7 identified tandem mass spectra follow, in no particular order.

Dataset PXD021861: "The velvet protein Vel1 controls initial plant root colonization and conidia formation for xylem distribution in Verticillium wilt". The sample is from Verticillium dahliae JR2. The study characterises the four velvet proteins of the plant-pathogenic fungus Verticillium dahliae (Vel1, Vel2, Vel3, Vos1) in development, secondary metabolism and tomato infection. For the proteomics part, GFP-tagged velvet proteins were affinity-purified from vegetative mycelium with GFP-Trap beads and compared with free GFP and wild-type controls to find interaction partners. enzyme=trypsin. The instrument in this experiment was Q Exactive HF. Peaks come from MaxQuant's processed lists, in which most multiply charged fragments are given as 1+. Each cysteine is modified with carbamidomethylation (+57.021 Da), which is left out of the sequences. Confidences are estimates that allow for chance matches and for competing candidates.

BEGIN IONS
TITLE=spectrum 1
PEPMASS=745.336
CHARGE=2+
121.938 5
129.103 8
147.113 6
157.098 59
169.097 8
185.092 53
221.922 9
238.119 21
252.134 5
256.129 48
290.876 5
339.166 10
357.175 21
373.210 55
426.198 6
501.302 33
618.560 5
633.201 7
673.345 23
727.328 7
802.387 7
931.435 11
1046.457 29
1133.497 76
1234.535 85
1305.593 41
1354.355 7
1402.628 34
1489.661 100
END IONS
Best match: SPATSDEEGDKPEK, high
Bond coverage: 11 of 13
Residues the ladder does not order: G9-D10, P12-E13
Labelled peaks: 1489.66 (prec); 1234.54 (y11); 1133.50 (y10); 157.10 (a2); 373.21 (y3); 185.09 (b2); 256.13 (b3); 1305.59 (y12); 1402.63 (y13); 501.30 (y4); 1046.46 (y9); 673.35 (y6); 357.18 (b4); 238.12 (b3-H2O); 931.44 (y8); 339.17 (b4-H2O); 129.10 (y1-H2O); 169.10 (internal PA); 802.39 (y7); 147.11 (y1); 426.20 (b5-H2O)

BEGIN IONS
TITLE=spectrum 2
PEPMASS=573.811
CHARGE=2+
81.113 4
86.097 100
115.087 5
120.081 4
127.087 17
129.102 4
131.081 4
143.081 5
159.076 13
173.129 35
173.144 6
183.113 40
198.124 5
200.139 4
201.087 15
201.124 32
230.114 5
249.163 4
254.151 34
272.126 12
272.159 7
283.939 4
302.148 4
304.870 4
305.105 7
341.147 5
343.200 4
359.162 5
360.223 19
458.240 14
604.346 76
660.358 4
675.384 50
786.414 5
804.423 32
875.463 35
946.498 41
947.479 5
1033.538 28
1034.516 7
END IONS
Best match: ISAAEAPFGGVK, high
Bond coverage: 7 of 11
Residues the ladder does not order: P7-F8, G9-K12
Labelled peaks: 86.10 (immonium L/I); 604.35 (y6); 675.38 (y7); 946.50 (y10); 183.11 (b2-H2O); 173.13 (a2); 875.46 (y9); 254.15 (b3-H2O); 804.42 (y8); 201.12 (b2); 1033.54 (y11); 360.22 (y4); 201.09 (internal AE); 458.24 (internal PFGGV); 159.08 (internal SA); 272.13 (internal AAE); 272.16 (b3); 230.11 (internal SAA); 115.09 (internal AA-CO); 143.08 (internal AA); 786.41 (y8-H2O); 343.20 (b4); 302.15 (internal PFG); 129.10 (y1-H2O); 131.08 (internal SA-CO); 120.08 (immonium F)

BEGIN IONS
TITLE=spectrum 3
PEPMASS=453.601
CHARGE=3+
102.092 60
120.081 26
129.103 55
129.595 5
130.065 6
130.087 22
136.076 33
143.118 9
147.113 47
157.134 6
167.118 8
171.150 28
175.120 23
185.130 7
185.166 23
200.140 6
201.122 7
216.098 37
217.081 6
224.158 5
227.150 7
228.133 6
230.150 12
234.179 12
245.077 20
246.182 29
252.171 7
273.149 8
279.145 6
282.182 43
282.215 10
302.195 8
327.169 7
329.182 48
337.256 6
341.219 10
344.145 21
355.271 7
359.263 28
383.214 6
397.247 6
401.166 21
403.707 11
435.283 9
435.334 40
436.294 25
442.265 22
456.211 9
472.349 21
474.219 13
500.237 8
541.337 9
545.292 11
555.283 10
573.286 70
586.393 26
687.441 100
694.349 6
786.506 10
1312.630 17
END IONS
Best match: TKDEVVTNILVK, high
Bond coverage: 9 of 11
Taxon: Verticillium dahliae
Residues the ladder does not order: T1-K2, D3-E4
Labelled peaks: 687.44 (y6); 573.29 (b5); 129.10 (y1-H2O); 329.18 (internal TNI); 147.11 (y1); 246.18 (y2); 359.26 (y3); 586.39 (y5); 130.09 (y1-NH3); 442.27 (internal TNIL); 344.15 (internal DEV); 472.35 (y4); 474.22 (b4); 230.15 (b2); 545.29 (a5); 555.28 (b5-H2O); 786.51 (y7); 341.22 (internal NIL); 456.21 (b4-H2O); 327.17 (b3-H2O)

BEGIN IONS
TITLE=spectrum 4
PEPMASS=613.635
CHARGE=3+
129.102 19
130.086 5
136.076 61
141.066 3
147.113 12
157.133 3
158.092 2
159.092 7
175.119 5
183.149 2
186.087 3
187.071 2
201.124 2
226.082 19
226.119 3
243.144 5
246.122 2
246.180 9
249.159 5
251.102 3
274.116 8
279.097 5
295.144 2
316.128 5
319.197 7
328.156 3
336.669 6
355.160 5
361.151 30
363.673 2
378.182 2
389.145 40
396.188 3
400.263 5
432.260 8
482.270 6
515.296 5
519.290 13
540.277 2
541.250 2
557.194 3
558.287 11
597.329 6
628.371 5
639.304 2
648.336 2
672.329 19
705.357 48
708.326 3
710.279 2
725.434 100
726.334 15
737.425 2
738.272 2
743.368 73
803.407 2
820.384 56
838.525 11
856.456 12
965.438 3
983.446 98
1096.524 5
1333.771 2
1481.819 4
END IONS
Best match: NKESVNAIYDGESWVK, high
Bond coverage: 12 of 15
Residues the ladder does not order: N1-K2, E3-V5
Labelled peaks: 983.45 (y8); 743.37 (b7); 136.08 (immonium Y); 820.38 (y7); 705.36 (y6); 129.10 (y1-H2O); 672.33 (b6); 726.33 (b7-NH3); 519.29 (y4); 147.11 (y1); 856.46 (b8); 558.29 (b5); 246.18 (y2); 432.26 (y3); 274.12 (internal SW); 159.09 (immonium W); 336.67 (b6(2+)); 130.09 (y1-NH3); 279.10 (internal YD); 1096.52 (y9); 243.14 (b2); 355.16 (b3-NH3); 965.44 (y8-H2O); 186.09 (internal NA); 251.10 (internal YD-CO); 328.16 (b6-NH3(2+)); 226.12 (b2-NH3); 246.12 (internal SW-CO); 648.34 (y5); 187.07 (internal GE); 158.09 (internal NA-CO); 540.28 (b5-H2O); 363.67 (b7-NH3(2+))

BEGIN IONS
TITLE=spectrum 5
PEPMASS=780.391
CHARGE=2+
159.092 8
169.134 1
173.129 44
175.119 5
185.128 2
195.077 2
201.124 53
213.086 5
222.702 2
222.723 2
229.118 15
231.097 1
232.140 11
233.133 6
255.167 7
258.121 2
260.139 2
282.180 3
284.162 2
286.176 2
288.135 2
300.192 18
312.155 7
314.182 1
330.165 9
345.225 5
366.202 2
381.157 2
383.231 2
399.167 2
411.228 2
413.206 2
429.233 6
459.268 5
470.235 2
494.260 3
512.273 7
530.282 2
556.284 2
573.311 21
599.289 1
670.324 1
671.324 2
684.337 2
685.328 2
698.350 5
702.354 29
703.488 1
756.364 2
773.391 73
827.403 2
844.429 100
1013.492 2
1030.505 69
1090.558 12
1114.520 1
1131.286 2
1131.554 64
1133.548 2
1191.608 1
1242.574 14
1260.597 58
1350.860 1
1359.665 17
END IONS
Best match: SLVETWAAENNIGR, high
Bond coverage: 12 of 13
Residues the ladder does not order: S1-L2
Labelled peaks: 844.43 (y8); 773.39 (y7); 1030.51 (y9); 1131.55 (y10); 1260.60 (y11); 201.12 (b2); 173.13 (a2); 702.35 (y6); 573.31 (y5); 300.19 (b3); 1359.67 (y12); 229.12 (internal VE); 232.14 (y2); 330.17 (internal VET); 159.09 (immonium W); 512.27 (b5-H2O); 312.16 (internal VET-H2O); 429.23 (b4); 175.12 (y1); 698.35 (b6-H2O); 213.09 (internal ET-H2O); 459.27 (y4); 345.23 (y3); 282.18 (b3-H2O); 411.23 (b4-H2O); 685.33 (y6-NH3); 288.14 (internal TW); 756.36 (y7-NH3); 671.32 (y12-H2O(2+)); 684.34 (y6-H2O); 827.40 (y8-NH3); 556.28 (y5-NH3); 260.14 (internal TW-CO); 530.28 (b5); 1114.52 (y10-NH3); 231.10 (internal ET)

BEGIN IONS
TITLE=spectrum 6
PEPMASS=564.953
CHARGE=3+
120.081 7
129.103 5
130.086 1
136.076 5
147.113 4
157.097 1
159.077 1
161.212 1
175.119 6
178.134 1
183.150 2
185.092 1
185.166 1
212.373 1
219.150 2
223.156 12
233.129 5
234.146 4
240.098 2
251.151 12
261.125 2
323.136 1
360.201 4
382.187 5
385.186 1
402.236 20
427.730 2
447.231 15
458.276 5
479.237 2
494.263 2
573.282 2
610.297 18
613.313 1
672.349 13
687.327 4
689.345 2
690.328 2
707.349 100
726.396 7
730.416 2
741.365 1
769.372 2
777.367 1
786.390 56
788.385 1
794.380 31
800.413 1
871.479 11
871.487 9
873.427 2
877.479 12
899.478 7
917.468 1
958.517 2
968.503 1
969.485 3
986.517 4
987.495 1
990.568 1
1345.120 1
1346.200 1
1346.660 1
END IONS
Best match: VFRGPDNISPYSGQR, high
Bond coverage: 8 of 14
Residues the ladder does not order: V1-D6, G13-Q14
Labelled peaks: 707.35 (y6); 786.39 (b7); 794.38 (y7); 610.30 (y5); 447.23 (y4); 672.35 (b6); 871.48 (a8); 120.08 (immonium F); 899.48 (b8); 175.12 (y1); 233.13 (internal PY-CO); 136.08 (immonium Y); 360.20 (y3); 986.52 (b9); 687.33 (b13-NH3(2+)); 969.49 (b9-NH3); 769.37 (b7-NH3); 958.52 (a9); 689.35 (y6-H2O); 690.33 (y6-NH3); 261.13 (internal PY); 219.15 (a2); 185.09 (internal SP); 157.10 (internal SP-CO); 385.19 (b7-NH3(2+)); 968.50 (b9-H2O); 788.39 (y14-H2O(2+))

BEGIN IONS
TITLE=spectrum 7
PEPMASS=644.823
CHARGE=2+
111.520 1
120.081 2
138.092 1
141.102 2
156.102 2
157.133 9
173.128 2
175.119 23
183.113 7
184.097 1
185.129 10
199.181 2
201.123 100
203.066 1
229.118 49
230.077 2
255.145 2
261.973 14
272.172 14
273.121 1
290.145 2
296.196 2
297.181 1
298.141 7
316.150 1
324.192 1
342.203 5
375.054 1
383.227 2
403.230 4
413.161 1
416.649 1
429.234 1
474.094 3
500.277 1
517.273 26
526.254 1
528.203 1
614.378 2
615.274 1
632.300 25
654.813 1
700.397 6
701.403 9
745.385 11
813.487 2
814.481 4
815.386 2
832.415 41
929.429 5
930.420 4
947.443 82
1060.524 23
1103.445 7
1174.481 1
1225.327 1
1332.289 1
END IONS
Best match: DLIDSIDNLDR, high
Bond coverage: 9 of 10
Taxon: Verticillium dahliae
Residues the ladder does not order: D1-L2
Labelled peaks: 201.12 (a2); 947.44 (y8); 229.12 (b2); 832.42 (y7); 517.27 (y4); 632.30 (y5); 1060.52 (y9); 175.12 (y1); 745.39 (y6); 298.14 (internal IDS-H2O); 342.20 (b3); 929.43 (y8-H2O); 930.42 (y8-NH3); 403.23 (y3); 290.15 (y2); 815.39 (y7-NH3); 230.08 (internal DN); 316.15 (internal IDS); 615.27 (y5-NH3); 203.07 (internal DS); 273.12 (y2-NH3); 324.19 (b3-H2O); 526.25 (b5-H2O); 429.23 (internal LIDS)